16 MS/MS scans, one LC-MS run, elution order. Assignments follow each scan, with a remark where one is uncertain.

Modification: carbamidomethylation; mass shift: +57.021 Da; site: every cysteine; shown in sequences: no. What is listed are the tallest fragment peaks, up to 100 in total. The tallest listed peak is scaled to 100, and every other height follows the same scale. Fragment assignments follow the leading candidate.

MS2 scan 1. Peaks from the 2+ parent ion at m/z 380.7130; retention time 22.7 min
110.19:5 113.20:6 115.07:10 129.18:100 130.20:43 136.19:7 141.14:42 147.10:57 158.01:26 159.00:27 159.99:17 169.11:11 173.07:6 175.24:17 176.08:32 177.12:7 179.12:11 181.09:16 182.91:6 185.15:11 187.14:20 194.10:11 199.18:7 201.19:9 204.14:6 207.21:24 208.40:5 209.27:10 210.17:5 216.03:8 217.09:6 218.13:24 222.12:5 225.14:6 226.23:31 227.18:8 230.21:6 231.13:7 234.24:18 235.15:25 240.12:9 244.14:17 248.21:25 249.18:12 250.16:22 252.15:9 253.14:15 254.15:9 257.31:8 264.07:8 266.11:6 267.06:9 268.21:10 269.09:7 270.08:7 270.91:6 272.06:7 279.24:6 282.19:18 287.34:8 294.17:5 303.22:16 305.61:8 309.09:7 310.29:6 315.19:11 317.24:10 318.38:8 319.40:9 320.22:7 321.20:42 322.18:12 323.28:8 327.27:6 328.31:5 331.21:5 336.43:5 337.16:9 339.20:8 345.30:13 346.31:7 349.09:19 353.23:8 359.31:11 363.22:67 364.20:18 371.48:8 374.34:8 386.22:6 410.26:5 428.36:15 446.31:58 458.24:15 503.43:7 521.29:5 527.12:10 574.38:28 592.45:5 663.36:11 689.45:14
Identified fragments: y1 147.10, y2 248.21, y3 349.09, y4 446.31, y5 574.38, y6 689.45, b2 187.14, b3 315.19, y1-18 129.18, y2-18 230.21, y2-17 231.13, y3-18 331.21, b2-18 169.11
Sequence: ADKPTTK (90%)
Modified residues: none
Elemental formula: C32H57N9O12
Calculated mass: 759.4127 Da
Explained intensity: 25%
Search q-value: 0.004

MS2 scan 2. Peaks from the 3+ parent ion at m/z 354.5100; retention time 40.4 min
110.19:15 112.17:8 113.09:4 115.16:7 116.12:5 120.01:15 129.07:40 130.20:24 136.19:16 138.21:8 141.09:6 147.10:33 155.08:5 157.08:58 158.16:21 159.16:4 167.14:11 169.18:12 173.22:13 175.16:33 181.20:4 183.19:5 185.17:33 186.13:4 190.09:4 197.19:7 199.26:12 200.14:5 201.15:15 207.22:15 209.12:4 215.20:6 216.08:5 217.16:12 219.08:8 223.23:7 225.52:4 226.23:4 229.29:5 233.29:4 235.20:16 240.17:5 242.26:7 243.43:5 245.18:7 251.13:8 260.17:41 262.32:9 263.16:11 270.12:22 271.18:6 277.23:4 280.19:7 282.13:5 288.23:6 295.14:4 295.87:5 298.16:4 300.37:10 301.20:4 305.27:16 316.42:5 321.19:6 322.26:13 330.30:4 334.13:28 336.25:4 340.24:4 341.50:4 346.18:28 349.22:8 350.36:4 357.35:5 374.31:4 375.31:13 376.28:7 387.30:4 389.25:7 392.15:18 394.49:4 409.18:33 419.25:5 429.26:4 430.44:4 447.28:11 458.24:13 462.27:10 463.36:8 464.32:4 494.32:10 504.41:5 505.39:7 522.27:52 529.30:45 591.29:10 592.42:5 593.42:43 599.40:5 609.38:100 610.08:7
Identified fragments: nothing assigned
Sequence: unassigned

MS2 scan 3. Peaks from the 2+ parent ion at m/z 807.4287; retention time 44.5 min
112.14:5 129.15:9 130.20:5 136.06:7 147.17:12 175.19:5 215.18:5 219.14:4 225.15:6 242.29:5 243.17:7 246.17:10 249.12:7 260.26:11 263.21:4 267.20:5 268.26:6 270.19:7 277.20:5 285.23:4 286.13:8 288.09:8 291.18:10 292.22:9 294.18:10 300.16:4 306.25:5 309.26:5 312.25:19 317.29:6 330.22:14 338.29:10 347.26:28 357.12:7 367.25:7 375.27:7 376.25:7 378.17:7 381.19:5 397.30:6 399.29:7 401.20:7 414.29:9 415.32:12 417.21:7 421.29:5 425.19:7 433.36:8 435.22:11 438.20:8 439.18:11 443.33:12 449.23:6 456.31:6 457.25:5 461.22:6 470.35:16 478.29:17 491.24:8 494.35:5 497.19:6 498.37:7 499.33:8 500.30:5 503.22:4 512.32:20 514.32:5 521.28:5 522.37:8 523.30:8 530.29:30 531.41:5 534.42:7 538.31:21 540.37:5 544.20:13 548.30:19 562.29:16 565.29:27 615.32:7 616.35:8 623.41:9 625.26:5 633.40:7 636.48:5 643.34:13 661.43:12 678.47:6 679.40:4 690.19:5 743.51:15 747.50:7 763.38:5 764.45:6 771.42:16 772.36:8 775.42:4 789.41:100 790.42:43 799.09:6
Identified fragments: nothing assigned
Sequence: no reliable match

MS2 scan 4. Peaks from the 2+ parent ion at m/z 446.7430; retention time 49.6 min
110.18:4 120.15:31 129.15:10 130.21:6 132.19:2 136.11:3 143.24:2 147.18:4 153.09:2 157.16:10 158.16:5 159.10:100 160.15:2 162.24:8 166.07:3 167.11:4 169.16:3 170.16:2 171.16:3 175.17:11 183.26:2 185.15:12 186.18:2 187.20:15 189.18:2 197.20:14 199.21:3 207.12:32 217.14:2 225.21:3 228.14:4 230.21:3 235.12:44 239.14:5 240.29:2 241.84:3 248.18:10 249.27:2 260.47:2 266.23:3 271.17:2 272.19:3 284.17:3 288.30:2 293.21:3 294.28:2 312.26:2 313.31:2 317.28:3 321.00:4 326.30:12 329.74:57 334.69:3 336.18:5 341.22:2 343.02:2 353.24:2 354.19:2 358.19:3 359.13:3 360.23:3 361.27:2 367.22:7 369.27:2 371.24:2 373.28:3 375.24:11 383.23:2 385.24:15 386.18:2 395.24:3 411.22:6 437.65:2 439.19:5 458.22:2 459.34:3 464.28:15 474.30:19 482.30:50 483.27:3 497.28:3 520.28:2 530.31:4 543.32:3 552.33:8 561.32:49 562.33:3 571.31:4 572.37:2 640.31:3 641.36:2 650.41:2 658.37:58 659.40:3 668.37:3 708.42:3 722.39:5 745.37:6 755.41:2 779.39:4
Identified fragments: nothing assigned
Sequence: no peptide assigned

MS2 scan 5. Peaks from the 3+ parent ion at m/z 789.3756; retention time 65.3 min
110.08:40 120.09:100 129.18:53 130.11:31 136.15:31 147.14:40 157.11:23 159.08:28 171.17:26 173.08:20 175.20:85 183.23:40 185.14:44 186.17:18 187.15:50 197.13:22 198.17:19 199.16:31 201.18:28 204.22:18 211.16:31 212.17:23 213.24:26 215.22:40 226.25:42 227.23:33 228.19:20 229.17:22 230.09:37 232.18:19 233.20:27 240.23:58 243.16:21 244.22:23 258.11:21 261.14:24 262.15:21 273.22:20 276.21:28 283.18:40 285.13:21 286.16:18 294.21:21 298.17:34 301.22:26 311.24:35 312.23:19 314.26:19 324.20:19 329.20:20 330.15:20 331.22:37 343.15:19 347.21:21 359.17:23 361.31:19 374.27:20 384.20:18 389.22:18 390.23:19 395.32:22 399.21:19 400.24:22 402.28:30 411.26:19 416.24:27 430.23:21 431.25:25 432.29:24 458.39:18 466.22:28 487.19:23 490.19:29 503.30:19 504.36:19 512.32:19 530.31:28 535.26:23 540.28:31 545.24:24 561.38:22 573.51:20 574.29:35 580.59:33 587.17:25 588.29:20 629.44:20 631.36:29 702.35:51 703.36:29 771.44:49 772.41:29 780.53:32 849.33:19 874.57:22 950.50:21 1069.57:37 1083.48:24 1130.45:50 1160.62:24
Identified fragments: nothing assigned
Sequence: unknown

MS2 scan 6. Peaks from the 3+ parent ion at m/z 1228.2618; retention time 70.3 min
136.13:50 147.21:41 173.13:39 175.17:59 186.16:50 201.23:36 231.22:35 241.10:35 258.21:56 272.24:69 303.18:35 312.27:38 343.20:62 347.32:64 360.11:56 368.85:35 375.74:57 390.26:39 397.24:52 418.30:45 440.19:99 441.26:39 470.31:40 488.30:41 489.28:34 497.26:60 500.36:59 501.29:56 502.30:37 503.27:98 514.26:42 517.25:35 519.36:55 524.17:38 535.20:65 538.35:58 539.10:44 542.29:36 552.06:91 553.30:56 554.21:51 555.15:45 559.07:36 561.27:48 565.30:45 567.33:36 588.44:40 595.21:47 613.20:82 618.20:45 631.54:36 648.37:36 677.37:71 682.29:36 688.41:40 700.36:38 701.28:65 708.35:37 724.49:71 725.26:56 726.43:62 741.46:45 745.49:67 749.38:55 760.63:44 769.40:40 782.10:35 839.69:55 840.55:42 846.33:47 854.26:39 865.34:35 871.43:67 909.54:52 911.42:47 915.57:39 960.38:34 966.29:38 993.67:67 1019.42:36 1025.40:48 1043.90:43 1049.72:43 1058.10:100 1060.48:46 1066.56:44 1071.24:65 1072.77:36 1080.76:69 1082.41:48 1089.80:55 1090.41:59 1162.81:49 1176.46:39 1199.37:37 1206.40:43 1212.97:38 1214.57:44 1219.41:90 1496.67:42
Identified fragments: nothing assigned
Sequence: unidentified

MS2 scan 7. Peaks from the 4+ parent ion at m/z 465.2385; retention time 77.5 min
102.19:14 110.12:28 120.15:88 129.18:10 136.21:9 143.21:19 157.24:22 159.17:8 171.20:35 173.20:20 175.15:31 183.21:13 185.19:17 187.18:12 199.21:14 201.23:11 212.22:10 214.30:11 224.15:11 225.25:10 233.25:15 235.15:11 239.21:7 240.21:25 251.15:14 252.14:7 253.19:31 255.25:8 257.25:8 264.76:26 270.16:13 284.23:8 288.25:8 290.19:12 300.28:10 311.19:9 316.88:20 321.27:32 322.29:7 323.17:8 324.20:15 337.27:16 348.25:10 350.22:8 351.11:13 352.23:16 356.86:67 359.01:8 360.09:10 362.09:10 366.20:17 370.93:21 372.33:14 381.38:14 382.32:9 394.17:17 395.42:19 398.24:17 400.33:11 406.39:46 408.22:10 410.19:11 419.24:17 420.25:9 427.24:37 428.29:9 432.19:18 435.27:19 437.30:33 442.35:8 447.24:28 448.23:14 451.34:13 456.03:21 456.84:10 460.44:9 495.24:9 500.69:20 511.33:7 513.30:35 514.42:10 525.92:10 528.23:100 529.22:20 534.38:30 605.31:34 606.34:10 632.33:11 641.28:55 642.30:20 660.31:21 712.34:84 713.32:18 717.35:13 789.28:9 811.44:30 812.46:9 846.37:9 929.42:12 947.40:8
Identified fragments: nothing assigned
Sequence: no reliable match

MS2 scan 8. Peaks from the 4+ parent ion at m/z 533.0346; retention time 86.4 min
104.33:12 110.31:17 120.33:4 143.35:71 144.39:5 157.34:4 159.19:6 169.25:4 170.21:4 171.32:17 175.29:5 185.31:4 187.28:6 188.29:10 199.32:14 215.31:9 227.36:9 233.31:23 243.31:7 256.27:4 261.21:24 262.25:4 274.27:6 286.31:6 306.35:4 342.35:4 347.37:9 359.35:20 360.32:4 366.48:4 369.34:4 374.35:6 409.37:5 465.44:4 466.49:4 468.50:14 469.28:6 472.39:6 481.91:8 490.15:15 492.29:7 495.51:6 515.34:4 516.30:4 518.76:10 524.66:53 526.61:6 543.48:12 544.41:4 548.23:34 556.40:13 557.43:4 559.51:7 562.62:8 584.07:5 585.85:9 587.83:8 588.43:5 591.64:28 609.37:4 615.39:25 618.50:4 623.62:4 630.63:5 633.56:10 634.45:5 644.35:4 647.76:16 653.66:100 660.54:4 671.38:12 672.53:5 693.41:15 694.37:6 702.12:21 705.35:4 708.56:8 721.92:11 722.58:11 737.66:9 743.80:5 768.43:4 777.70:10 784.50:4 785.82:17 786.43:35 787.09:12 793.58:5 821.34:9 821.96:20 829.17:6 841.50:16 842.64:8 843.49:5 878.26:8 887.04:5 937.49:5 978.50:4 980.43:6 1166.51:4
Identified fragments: nothing assigned
Sequence: unassigned

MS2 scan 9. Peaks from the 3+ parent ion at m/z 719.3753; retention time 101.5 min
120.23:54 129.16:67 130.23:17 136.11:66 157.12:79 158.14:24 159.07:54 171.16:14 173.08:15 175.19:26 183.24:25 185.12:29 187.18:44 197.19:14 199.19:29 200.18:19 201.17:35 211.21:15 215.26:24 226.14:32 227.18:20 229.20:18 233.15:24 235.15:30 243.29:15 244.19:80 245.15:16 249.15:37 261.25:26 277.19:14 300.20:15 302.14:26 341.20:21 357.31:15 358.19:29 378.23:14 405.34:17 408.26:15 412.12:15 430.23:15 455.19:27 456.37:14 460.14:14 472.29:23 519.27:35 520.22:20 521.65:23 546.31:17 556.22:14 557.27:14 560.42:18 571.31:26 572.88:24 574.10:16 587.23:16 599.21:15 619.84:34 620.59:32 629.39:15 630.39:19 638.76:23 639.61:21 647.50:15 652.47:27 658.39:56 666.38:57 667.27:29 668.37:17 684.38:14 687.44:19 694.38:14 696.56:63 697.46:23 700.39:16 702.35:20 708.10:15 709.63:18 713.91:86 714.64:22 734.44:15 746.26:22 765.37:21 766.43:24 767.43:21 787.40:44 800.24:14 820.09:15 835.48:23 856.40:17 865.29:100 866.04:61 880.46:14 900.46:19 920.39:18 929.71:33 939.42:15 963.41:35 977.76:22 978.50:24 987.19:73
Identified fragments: nothing assigned
Sequence: none found

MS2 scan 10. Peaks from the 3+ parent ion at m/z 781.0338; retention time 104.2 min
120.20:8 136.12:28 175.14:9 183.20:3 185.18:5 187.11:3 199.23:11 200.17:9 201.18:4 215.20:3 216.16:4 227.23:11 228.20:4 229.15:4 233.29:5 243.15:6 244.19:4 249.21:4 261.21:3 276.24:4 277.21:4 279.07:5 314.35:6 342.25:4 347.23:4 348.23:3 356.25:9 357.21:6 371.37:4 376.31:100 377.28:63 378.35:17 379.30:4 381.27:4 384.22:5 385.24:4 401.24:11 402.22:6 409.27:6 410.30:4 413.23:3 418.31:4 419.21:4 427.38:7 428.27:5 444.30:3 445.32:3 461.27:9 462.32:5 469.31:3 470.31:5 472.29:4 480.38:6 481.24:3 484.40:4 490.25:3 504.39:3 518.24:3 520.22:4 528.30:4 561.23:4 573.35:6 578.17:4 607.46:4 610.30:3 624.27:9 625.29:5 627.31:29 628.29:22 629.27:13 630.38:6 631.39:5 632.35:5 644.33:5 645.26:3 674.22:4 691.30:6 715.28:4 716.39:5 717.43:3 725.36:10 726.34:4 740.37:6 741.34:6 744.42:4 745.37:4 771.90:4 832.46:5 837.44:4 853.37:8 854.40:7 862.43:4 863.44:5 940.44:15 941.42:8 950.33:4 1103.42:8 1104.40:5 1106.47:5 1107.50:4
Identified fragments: nothing assigned
Sequence: no reliable match

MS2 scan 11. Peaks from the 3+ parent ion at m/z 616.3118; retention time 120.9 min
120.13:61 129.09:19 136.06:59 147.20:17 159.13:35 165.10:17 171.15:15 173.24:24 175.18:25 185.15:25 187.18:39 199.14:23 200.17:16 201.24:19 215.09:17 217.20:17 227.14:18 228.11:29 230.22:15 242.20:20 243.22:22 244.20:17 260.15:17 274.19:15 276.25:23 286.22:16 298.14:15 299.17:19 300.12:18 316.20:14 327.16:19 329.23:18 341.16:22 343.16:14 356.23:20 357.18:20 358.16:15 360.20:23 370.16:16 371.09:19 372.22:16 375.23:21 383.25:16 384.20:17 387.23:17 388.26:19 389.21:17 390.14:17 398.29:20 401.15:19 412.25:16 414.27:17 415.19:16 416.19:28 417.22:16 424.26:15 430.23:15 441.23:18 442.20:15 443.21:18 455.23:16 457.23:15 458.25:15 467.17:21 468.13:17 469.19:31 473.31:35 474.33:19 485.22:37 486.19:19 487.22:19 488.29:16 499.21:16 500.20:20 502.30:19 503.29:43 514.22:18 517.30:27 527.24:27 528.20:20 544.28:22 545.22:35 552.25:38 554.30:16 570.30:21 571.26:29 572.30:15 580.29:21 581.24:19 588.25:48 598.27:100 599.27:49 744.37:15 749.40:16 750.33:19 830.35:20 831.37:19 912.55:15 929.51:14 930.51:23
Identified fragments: nothing assigned
Sequence: no reliable match

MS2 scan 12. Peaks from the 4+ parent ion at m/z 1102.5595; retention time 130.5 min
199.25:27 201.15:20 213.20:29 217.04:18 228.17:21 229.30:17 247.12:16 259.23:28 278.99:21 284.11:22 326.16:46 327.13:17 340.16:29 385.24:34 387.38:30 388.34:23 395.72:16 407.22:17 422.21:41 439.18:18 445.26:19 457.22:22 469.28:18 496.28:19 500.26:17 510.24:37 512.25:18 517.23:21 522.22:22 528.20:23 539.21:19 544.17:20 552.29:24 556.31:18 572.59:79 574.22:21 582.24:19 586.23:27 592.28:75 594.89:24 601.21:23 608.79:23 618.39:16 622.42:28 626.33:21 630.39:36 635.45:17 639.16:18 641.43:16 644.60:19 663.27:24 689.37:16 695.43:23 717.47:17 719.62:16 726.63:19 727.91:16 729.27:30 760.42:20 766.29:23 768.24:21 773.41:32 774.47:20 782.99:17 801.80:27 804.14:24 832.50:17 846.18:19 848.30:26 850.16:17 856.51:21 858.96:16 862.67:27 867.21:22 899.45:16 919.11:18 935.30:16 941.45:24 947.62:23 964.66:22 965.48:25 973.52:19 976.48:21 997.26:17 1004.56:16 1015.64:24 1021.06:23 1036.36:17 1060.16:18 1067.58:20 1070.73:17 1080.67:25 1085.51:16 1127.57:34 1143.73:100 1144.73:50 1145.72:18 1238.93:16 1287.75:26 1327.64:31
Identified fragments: nothing assigned
Sequence: unidentified

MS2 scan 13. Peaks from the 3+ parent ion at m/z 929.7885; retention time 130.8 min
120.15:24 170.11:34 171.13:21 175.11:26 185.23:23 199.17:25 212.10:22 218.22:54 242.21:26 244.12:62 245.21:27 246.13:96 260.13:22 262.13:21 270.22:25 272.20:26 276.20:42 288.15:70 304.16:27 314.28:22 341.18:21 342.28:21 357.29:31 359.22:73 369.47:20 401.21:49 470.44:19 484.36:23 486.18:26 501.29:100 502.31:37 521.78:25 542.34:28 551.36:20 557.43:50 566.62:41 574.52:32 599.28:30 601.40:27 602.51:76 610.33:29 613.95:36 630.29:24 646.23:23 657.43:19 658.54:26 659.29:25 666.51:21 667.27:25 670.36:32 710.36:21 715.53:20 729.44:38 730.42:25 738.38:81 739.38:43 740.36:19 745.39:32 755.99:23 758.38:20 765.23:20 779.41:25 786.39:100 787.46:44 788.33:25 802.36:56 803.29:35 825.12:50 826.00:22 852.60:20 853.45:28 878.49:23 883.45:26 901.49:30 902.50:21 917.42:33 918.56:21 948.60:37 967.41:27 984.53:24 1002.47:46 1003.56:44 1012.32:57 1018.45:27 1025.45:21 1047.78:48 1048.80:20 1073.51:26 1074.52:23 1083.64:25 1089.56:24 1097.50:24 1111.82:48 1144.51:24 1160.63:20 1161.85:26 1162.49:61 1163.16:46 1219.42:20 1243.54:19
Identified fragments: nothing assigned
Sequence: none found

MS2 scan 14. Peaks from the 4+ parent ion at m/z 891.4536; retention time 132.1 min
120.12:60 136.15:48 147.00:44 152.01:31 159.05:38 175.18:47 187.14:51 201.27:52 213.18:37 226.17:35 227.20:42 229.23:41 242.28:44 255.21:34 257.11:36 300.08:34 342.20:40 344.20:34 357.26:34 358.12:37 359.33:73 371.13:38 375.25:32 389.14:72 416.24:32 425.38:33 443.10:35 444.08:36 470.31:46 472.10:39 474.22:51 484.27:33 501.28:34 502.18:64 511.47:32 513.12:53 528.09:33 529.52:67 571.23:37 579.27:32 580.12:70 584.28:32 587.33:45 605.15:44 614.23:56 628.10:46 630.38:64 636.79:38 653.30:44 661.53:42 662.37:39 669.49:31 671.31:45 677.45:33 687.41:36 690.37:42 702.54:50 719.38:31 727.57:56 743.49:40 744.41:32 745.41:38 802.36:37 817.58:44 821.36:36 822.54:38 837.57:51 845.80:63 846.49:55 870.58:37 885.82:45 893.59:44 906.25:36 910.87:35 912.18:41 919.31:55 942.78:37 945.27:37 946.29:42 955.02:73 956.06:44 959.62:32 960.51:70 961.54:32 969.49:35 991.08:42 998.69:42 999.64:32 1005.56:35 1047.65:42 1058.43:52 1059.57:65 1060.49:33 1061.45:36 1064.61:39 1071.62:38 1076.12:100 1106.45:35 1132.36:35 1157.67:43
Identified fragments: nothing assigned
Sequence: no reliable match

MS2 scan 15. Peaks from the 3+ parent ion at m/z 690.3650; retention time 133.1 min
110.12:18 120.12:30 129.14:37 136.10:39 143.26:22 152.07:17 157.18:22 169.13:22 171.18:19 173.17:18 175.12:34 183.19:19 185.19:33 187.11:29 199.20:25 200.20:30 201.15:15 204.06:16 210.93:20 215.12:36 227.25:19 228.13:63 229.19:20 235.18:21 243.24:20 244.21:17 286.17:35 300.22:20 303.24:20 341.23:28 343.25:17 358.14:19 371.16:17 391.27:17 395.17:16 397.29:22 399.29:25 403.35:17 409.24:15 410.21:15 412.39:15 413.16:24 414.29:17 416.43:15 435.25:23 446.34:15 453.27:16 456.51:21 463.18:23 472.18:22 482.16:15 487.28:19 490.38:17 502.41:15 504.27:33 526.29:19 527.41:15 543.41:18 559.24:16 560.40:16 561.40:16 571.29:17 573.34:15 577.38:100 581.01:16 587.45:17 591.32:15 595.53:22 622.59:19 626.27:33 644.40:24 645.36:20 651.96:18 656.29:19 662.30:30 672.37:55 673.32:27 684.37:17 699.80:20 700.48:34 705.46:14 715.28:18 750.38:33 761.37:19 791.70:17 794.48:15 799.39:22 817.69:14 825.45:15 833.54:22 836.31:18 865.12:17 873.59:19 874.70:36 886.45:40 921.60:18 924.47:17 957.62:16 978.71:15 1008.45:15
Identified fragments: nothing assigned
Sequence: no peptide assigned

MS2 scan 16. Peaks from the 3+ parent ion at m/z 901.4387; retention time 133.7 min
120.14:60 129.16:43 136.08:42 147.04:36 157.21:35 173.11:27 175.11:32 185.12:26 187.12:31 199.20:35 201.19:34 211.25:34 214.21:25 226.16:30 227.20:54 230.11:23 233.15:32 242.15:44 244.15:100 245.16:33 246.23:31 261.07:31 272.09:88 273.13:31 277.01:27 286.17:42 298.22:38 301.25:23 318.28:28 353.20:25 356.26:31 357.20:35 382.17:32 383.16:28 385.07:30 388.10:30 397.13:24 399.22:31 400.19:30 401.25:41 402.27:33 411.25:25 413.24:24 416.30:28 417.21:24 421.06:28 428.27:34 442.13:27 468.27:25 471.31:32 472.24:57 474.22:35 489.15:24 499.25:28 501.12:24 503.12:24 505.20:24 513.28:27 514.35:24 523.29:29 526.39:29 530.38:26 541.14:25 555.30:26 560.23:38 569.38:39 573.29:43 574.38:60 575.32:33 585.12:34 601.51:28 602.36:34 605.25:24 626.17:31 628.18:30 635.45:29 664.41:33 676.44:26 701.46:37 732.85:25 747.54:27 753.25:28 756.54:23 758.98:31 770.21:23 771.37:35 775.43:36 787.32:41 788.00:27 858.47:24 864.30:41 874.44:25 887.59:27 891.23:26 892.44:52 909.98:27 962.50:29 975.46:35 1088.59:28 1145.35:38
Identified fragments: nothing assigned
Sequence: no reliable match

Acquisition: The sample was obtained from Salmonella phage SPN3US. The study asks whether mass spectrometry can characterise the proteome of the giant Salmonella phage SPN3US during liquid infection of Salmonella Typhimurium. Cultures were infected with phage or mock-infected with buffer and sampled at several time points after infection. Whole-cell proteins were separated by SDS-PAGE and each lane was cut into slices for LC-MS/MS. Sample details: material: cells; medium: M9CA medium with glucose. The enzyme used for digestion was trypsin. The instrument in this experiment was Orbitrap Fusion Lumos. Expect fragment mass errors of up to 0.5 m/z.